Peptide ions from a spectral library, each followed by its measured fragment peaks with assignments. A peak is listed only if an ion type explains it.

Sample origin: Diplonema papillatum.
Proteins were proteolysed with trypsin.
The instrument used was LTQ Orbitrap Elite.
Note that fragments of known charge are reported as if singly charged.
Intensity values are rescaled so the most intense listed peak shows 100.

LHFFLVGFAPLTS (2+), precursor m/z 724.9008
120.082	3	F immonium
183.150	12	int(PL-CO)
189.089	5	y(2)-H2O
207.099	28	y(2)
211.146	17	int(PL)
251.151	9	b(2)
282.186	3	int(APL)
294.185	5	int(PLT-H2O)
312.194	19	int(PLT)
398.223	7	b(3)
399.226	9	y(4)-H2O
417.237	47	y(4)
470.267	3	y(5)-H2O
481.277	4	b(8) 2+
488.274	9	y(5)
516.791	12	b(9) 2+
545.290	7	b(4)
565.318	5	b(10) 2+
658.374	13	b(5)
715.901	5	prec-H2O 2+
757.446	20	b(6)
814.469	13	b(7)
961.538	25	b(8)
1004.577	6	a(9)
1032.572	100	b(9)
1129.640	1	b(10)
1242.713	14	b(11)
Reliability: 0.99